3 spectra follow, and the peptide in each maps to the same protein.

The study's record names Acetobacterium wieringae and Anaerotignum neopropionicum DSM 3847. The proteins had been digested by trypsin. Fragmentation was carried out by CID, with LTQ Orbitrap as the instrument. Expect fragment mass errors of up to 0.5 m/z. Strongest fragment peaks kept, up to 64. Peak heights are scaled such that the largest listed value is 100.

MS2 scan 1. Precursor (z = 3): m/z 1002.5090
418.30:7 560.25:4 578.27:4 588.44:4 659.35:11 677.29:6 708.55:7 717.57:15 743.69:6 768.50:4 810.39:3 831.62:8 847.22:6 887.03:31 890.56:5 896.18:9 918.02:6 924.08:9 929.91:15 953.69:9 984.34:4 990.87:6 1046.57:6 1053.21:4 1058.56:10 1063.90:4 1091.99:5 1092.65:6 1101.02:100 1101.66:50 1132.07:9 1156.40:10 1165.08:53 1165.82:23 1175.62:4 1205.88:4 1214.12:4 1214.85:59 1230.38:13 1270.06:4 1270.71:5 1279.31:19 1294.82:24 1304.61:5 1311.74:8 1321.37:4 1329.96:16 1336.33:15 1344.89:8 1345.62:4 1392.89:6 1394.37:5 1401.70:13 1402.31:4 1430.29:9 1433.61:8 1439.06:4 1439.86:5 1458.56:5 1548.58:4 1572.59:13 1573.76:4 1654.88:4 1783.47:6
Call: FAETEVKPLAEELDEEERFPVETLGK - 99%
Matched peaks:
418.30 7 y4
560.25 4 b5-H2O
578.27 4 b5
588.44 4 y10^2
659.35 11 b6-H2O
677.29 6 b6
708.55 7 unassigned
717.57 15 y12^2
743.69 6 unassigned
768.50 4 unassigned
810.39 3 unassigned
831.62 8 y14^2
847.22 6 unassigned
887.03 31 y23^3 or y15-H2O^2
890.56 5 y8
896.18 9 y15^2
918.02 6 unassigned
924.08 9 y24-H2O^3 or y24-NH3^3
929.91 15 y24^3
953.69 9 y25^3 or b25^3
984.34 4 unassigned
990.87 6 unassigned
1046.57 6 y9
1053.21 4 unassigned
1058.56 10 b18^2
1063.90 4 unassigned
1091.99 5 y19-H2O^2
1092.65 6 unassigned
1101.02 100 y19^2
1101.66 50 unassigned
1132.07 9 b19^2
1156.40 10 y20-H2O^2 or y20-NH3^2
1165.08 53 y20^2
1165.82 23 unassigned
1175.62 4 y10
1205.88 4 unassigned
1214.12 4 unassigned
1214.85 59 y21^2
1230.38 13 b21^2
1270.06 4 y22-H2O^2
1270.71 5 unassigned
1279.31 19 y22^2
1294.82 24 b22^2
1304.61 5 y11
1311.74 8 unassigned
1321.37 4 unassigned
1329.96 16 y23^2
1336.33 15 b23-H2O^2
1344.89 8 unassigned
1345.62 4 unassigned
1392.89 6 unassigned
1394.37 5 y24^2
1401.70 13 b24^2
1402.31 4 unassigned
1430.29 9 b25^2
1433.61 8 y12
1439.06 4 unassigned
1439.86 5 unassigned
1458.56 5 unassigned
1548.58 4 y13
1572.59 13 b14
1573.76 4 b14 iso1
1654.88 4 unassigned
1783.47 6 unassigned

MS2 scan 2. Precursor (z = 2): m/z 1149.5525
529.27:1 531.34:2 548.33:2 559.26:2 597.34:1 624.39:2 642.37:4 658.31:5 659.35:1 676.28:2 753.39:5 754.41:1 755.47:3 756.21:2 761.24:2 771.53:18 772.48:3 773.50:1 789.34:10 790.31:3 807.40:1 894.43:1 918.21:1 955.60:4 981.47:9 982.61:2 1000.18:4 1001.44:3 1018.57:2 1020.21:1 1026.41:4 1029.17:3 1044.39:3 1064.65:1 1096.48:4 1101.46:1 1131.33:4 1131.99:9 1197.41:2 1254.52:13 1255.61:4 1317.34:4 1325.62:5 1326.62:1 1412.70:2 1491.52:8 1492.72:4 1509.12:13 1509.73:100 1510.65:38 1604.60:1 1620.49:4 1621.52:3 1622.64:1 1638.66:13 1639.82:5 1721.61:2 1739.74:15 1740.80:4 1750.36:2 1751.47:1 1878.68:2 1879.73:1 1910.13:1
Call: LGAFGLTEPSAGTDSSMQQTTAK - 99%
Matched peaks:
529.27 1 unassigned
531.34 2 unassigned
548.33 2 unassigned
559.26 2 b6
597.34 1 unassigned
624.39 2 unassigned
642.37 4 b7-H2O
658.31 5 y6-H2O
659.35 1 unassigned
676.28 2 y6
753.39 5 unassigned
754.41 1 unassigned
755.47 3 y15^2
756.21 2 unassigned
761.24 2 unassigned
771.53 18 b8-H2O
772.48 3 b8-H2O iso1
773.50 1 unassigned
789.34 10 b8
790.31 3 unassigned
807.40 1 y7
894.43 1 y8
918.21 1 unassigned
955.60 4 unassigned
981.47 9 y9
982.61 2 y9 iso1
1000.18 4 unassigned
1001.44 3 unassigned
1018.57 2 unassigned
1020.21 1 unassigned
1026.41 4 b11-H2O
1029.17 3 y20^2
1044.39 3 b11
1064.65 1 unassigned
1096.48 4 y10
1101.46 1 unassigned
1131.33 4 unassigned
1131.99 9 unassigned
1197.41 2 unassigned
1254.52 13 y12
1255.61 4 y12 iso1
1317.34 4 unassigned
1325.62 5 y13
1326.62 1 y13 iso1
1412.70 2 y14
1491.52 8 b16
1492.72 4 unassigned
1509.12 13 unassigned
1509.73 100 y15
1510.65 38 y15 iso1
1604.60 1 unassigned
1620.49 4 unassigned
1621.52 3 unassigned
1622.64 1 unassigned
1638.66 13 y16
1639.82 5 y16 iso1
1721.61 2 unassigned
1739.74 15 y17
1740.80 4 y17 iso1
1750.36 2 unassigned
1751.47 1 unassigned
1878.68 2 b19
1879.73 1 b19 iso1
1910.13 1 unassigned

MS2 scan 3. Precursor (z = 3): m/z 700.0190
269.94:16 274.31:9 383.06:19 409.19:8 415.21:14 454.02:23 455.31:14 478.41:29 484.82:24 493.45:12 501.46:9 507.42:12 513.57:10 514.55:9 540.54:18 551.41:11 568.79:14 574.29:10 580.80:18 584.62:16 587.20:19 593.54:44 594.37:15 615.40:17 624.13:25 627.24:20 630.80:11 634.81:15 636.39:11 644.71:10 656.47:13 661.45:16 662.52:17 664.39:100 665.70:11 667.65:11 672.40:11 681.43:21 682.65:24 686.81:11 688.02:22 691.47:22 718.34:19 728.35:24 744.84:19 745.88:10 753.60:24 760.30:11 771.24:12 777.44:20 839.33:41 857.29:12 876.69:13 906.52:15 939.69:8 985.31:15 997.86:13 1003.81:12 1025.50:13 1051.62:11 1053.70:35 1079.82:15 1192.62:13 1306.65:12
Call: KIGQFQNTQFELADMATR - 99%
Matched peaks:
269.94 16 unassigned
274.31 9 unassigned
383.06 19 unassigned
409.19 8 unassigned
415.21 14 unassigned
454.02 23 y8^2
455.31 14 unassigned
478.41 29 y4
484.82 24 unassigned
493.45 12 unassigned
501.46 9 unassigned
507.42 12 unassigned
513.57 10 unassigned
514.55 9 unassigned
540.54 18 unassigned
551.41 11 unassigned
568.79 14 unassigned
574.29 10 b5
580.80 18 unassigned
584.62 16 unassigned
587.20 19 unassigned
593.54 44 y5
594.37 15 y5 iso1
615.40 17 unassigned
624.13 25 unassigned
627.24 20 unassigned
630.80 11 unassigned
634.81 15 unassigned
636.39 11 unassigned
644.71 10 unassigned
656.47 13 unassigned
661.45 16 b11^2
662.52 17 unassigned
664.39 100 y6
665.70 11 unassigned
667.65 11 unassigned
672.40 11 unassigned
681.43 21 unassigned
682.65 24 unassigned
686.81 11 unassigned
688.02 22 unassigned
691.47 22 unassigned
718.34 19 b12^2
728.35 24 unassigned
744.84 19 unassigned
745.88 10 unassigned
753.60 24 b13^2
760.30 11 unassigned
771.24 12 unassigned
777.44 20 y7
839.33 41 unassigned
857.29 12 unassigned
876.69 13 b15^2
906.52 15 y8
939.69 8 unassigned
985.31 15 unassigned
997.86 13 unassigned
1003.81 12 unassigned
1025.50 13 unassigned
1051.62 11 unassigned
1053.70 35 y9
1079.82 15 unassigned
1192.62 13 b10
1306.65 12 unassigned

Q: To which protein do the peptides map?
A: Acyl-CoA dehydrogenase (acdA_2, A0A136WB49, Anaerotignum neopropionicum).

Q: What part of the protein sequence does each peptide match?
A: FAETEVKPLAEELDEEERFPVETLGK (19-44), LGAFGLTEPSAGTDSSMQQTTAK (120-142), KIGQFQNTQFELADMATR (274-291).

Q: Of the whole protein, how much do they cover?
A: Coverage by residue: 67 of 380 (18%).